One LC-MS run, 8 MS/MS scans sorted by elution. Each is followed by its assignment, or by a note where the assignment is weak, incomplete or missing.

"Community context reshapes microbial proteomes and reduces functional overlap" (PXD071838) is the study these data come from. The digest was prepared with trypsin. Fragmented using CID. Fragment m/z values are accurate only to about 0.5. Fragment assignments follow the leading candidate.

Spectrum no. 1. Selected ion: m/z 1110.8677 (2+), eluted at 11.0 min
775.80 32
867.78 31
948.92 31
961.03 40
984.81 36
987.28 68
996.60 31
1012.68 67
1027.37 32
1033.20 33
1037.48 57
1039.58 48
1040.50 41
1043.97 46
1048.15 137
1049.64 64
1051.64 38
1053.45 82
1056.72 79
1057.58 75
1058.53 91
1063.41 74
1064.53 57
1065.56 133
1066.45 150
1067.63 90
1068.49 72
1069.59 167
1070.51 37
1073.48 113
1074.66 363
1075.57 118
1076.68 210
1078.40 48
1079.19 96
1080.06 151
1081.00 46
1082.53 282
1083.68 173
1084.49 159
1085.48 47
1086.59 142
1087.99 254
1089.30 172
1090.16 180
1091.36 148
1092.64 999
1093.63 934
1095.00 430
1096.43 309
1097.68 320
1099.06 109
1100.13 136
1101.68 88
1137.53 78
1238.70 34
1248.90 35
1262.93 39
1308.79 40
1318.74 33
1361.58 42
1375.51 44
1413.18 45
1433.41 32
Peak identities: -
Ranking: unidentified

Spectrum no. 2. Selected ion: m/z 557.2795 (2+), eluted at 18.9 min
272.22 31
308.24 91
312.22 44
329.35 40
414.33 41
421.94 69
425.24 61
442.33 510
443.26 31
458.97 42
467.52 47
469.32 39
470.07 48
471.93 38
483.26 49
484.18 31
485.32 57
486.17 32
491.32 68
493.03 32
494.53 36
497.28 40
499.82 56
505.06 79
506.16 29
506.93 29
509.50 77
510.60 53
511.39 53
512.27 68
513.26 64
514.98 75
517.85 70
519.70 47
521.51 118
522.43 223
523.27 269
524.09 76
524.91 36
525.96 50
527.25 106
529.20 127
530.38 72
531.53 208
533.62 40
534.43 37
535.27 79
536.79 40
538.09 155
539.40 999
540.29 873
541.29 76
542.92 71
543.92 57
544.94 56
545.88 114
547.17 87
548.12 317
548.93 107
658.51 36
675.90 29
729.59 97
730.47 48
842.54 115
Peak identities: 442.33: y4 | 529.20: y5 | 658.51: y6 | 842.54: y8 | 272.22: b3 | 729.59: y7 or b8 | 548.12: precursor-H2O++ | 443.26: y4 isotope
Ranking:
#1 DGVIAESGTHK, probability 0.60

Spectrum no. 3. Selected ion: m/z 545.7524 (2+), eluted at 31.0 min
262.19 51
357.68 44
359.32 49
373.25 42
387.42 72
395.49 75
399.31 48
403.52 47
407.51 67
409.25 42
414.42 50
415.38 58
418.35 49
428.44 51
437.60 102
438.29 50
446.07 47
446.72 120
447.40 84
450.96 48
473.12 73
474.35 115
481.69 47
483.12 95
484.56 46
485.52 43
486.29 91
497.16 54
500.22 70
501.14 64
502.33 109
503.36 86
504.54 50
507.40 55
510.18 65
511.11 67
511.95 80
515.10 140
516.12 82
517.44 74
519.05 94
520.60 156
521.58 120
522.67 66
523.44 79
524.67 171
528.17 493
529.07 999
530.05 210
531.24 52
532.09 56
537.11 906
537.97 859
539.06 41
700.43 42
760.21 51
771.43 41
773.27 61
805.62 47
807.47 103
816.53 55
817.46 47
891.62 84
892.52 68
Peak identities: -
Ranking: no confident match

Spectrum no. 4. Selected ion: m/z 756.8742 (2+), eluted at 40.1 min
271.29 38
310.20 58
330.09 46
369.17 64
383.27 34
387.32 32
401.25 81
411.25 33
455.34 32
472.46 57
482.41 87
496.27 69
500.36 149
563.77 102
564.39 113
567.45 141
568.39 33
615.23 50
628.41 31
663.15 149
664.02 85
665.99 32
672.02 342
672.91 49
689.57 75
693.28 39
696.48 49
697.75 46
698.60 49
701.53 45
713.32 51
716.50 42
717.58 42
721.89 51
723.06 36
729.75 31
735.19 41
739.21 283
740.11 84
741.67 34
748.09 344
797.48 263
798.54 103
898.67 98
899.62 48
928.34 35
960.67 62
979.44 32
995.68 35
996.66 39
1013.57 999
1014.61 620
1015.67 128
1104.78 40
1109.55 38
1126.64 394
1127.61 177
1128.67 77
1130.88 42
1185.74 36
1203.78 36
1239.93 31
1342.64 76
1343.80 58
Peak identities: -
Ranking: no peptide assigned

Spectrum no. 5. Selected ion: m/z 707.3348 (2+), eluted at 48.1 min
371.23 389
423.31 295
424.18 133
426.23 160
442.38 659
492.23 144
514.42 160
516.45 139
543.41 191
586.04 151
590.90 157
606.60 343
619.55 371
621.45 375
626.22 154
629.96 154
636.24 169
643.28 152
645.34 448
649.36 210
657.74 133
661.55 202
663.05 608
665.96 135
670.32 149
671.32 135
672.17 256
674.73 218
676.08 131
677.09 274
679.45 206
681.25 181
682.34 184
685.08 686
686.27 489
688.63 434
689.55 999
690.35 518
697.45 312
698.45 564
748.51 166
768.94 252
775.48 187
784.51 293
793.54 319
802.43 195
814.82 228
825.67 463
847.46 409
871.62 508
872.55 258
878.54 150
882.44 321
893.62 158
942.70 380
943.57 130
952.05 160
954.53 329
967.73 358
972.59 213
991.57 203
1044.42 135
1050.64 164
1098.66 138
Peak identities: -
Ranking: none found

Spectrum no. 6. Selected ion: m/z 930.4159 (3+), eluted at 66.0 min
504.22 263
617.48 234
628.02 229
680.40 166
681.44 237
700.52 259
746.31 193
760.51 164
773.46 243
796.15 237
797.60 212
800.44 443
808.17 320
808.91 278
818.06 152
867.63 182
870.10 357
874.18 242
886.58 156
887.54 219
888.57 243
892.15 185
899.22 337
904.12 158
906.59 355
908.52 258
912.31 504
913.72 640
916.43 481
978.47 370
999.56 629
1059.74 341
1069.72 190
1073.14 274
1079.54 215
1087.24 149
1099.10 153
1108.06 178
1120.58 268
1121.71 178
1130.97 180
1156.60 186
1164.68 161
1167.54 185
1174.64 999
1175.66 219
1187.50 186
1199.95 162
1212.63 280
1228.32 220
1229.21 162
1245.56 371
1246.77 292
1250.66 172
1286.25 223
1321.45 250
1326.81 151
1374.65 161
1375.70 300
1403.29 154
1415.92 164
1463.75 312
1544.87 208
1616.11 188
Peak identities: 978.47: y9 | 1174.64: y11 | 1245.56: y12 | 1374.65: y13 | 504.22: b5 | 617.48: b6 | 746.31: b7 | 1059.74: b10 | 1187.50: b12 | 1544.87: b15 | 808.17: b16++ | 906.59: b18++ | 1120.58: b22++ | 1286.25: b25++ | 1156.60: y11-H2O | 1175.66: y11 isotope
Ranking:
#1 M[+15.9949]ADAVIEANQGAEVEAPVAEEVSEDAE, probability 0.90

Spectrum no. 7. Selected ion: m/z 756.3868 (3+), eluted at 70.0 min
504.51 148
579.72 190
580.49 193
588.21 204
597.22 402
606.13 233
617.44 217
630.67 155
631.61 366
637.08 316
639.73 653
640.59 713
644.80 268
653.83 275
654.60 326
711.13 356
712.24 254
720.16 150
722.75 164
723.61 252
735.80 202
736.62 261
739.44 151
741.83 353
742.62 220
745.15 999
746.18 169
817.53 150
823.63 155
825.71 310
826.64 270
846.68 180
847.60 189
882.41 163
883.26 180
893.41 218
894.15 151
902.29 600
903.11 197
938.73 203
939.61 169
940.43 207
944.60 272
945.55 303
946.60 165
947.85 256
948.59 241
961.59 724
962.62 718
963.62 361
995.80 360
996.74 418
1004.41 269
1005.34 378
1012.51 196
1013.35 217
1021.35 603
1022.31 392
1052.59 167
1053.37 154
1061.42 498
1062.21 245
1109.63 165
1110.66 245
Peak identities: 597.22: b10++ | 1004.41: b17++ | 1061.42: b18++ | 947.85: b16++ or y16++
Ranking:
#1 DEKDFNPLSFTLDDKELIK, probability 0.40

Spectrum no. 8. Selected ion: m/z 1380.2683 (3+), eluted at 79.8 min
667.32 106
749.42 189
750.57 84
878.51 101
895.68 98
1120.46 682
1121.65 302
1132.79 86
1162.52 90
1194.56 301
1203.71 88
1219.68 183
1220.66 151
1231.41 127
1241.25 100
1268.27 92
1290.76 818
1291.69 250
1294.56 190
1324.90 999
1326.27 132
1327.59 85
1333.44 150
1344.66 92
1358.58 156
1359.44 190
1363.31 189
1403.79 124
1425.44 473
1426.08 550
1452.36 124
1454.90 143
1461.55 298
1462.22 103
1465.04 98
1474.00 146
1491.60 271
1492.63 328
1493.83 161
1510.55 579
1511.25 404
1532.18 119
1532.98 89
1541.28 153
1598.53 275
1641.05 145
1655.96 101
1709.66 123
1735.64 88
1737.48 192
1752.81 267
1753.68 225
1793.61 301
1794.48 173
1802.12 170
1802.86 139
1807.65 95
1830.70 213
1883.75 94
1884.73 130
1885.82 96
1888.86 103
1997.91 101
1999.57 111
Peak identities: 749.42: y7 | 878.51: y8 | 1120.46: y10 | 1219.68: y11 | 1290.76: y12 | 1403.79: y13 | 1324.90: y23++ | 1454.90: y25++ | 1598.53: y28++ | 1793.61: y31++ | 667.32: b5 | 1231.41: b10 | 1344.66: b11 | 1491.60: b12 | 1752.81: b14 | 1883.75: b15 | 1425.44: b23++ | 1510.55: b25++ | 1802.12: b30++ | 1327.59: b11-NH3 | 750.57: y7 isotope | 1121.65: y10 isotope | 1220.66: y11 isotope | 1291.69: y12 isotope | 1753.68: b14 isotope | 1884.73: b15 isotope
Ranking:
#1 DM[+15.9949]QYLYNDGDLFNFMDTESYEQIAVNQEIVGDSMK, probability 0.90